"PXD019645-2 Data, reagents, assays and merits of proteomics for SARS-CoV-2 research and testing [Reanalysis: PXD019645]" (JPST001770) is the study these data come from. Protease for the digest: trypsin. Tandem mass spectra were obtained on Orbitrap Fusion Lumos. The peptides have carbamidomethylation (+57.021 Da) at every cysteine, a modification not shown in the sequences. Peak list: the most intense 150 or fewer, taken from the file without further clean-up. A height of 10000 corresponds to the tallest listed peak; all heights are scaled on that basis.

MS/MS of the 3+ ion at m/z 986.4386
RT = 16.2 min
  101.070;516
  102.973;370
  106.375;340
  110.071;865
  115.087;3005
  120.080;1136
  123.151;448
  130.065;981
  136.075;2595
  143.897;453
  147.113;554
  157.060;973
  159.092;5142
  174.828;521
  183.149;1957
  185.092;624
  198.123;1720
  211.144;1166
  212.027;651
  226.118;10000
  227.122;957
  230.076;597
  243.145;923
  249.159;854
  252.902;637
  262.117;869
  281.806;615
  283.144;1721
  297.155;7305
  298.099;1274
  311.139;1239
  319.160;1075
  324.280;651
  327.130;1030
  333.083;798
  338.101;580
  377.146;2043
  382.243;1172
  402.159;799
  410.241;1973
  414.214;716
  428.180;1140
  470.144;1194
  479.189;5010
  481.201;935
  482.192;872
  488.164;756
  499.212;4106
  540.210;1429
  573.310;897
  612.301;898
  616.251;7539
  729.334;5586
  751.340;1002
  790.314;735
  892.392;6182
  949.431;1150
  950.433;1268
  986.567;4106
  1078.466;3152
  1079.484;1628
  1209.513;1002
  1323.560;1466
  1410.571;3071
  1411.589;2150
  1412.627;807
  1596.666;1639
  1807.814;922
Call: SDPQALYFNDPIWSNMWYLHCGDK
Estimated probability: 0.99
Chemical formula: C135H185N33O39S2; Mass error: -0.3 ppm; Intensity explained: 75%; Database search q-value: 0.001; Observed mass: 2956.294 Da; Residues the ladder does not order: S1-Q4, Y7-I12, G22-D23
Annotated peaks: int(PQ) at 226.118 | y5 at 616.251 | int(PQA) at 297.155 | y7 at 892.392 | y6 at 729.334 | immonium W at 159.092 | y4 at 479.189 | b5 at 499.212 | y8 at 1078.466 | y11 at 1410.571 | immonium Y at 136.075 | int(FND) at 377.146 | int(PQAL) at 410.241 | int(PI-CO) at 183.149 | int(YF-CO) at 283.144 | int(PQ-CO) at 198.123 | y12 at 1596.666 | y10 at 1323.560 | int(YFND) at 540.210 | int(YF) at 311.139 | int(HCGD) at 470.144 | int(PI) at 211.144 | b4 at 428.180 | immonium F at 120.080 | y3 at 319.160 | int(NDP) at 327.130 | y9 at 1209.513 | int(PQ) isotope at 227.122 | b5-H2O at 481.201 | b6 at 612.301 | b5-NH3 at 482.192 | int(FN) at 262.117 | immonium H at 110.071 | int(CGD) at 333.083 | y12-NH3++ at 790.314 | int(YLH) at 414.214 | int(ND) at 230.076 | y1 at 147.113 | immonium Q at 101.070